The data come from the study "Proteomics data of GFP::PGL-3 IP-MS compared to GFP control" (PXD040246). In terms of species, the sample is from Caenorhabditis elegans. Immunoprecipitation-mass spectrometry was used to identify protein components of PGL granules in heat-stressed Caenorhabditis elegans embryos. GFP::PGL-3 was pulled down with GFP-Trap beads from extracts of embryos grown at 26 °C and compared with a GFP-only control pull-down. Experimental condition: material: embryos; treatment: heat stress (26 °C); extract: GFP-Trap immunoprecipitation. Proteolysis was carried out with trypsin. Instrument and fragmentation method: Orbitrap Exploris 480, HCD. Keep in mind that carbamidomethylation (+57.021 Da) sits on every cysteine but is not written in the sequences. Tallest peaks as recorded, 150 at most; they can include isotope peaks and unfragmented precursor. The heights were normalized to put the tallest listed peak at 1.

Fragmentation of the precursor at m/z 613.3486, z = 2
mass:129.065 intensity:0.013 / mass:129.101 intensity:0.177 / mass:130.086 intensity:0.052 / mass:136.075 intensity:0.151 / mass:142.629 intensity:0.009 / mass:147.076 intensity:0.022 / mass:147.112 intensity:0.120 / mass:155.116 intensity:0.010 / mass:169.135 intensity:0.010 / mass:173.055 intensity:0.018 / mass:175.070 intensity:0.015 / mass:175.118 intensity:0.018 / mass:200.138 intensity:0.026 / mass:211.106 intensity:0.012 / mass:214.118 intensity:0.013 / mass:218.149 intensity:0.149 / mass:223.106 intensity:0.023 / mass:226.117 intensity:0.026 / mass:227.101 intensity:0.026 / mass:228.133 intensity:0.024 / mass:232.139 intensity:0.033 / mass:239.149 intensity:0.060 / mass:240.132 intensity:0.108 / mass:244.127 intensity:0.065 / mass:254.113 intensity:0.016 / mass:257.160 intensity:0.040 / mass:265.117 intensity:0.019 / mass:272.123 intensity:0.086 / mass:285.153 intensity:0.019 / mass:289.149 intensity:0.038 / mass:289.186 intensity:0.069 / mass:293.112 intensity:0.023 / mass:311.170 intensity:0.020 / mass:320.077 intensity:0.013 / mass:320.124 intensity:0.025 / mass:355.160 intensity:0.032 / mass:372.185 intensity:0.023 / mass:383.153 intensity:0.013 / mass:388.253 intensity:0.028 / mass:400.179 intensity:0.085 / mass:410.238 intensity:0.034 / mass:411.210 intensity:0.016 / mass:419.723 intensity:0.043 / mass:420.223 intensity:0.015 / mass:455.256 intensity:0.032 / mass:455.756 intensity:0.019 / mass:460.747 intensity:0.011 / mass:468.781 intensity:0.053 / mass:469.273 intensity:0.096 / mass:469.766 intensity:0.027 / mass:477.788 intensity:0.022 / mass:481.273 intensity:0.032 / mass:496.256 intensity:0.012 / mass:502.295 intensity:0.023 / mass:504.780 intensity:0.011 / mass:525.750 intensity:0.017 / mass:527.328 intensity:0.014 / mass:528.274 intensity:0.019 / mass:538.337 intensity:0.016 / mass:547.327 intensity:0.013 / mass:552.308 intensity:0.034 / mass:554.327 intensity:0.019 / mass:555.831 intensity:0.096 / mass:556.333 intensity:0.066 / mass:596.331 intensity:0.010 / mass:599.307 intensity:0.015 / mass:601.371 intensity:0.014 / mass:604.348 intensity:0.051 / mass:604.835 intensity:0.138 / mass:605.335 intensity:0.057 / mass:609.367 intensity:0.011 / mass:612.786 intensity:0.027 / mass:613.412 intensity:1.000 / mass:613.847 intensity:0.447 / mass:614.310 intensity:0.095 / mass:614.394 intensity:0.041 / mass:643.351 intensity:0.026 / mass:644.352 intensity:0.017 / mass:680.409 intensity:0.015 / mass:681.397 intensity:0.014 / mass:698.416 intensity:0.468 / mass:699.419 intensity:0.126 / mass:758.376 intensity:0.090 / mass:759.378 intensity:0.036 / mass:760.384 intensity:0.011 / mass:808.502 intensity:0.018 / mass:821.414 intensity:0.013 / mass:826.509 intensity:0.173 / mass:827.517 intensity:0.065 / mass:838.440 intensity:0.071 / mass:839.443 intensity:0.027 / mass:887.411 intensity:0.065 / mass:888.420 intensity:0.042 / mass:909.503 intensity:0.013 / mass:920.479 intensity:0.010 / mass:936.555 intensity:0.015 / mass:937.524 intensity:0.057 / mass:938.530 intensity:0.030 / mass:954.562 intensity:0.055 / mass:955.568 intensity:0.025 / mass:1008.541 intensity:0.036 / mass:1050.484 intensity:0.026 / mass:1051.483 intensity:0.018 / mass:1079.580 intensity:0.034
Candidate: N[Deamidated]GVQKPVNVAAK
Estimated probability: 99%
PTMs: deamidation on N1 | Chemical formula: C53H92N16O17 | Calculated monoisotopic mass: 1224.6826 Da | Bond coverage: 11 of 11 | From protein: Nucleolar protein dao-5 (dao-5, Q9XVS4) | Residues: 94-105 | Taxon: Caenorhabditis elegans | Observed mass: 1224.683 Da
Peak identities:
698.416 → y7
129.101 → y1-H2O
826.509 → y8
218.149 → y2
604.835 → precursor-NH3++
699.419 → y7 isotope
147.112 → y1
555.831 → y11++
469.273 → y9-NH3++
272.123 → b3
400.179 → b4
838.440 → b8
289.186 → y3
556.333 → y11++ isotope
244.127 → a3
827.517 → y8 isotope
605.335 → precursor-NH3++ isotope
954.562 → y9
130.086 → y1-NH3
419.723 → b8++
257.160 → internal-QK
1008.541 → b10
410.238 → internal-PVNV
552.308 → internal-PVNVAA
1079.580 → b11
481.273 → internal-PVNVA
388.253 → y4
839.443 → b8 isotope
200.138 → y2-H2O
955.568 → y9 isotope
228.133 → internal-VQ
502.295 → y5
372.185 → a4
477.788 → y9++
311.170 → internal-PVN
528.274 → b5
285.153 → internal-GVQ
173.055 → b2
411.210 → b8-NH3++
254.113 → b3-H2O
420.223 → b8++ isotope
681.397 → y7-NH3
601.371 → y6
527.328 → y10++
214.118 → internal-VN
383.153 → b4-NH3
821.414 → b8-NH3
496.256 → b10-NH3++
504.780 → b10++
460.747 → b9-NH3++
920.479 → b9-NH3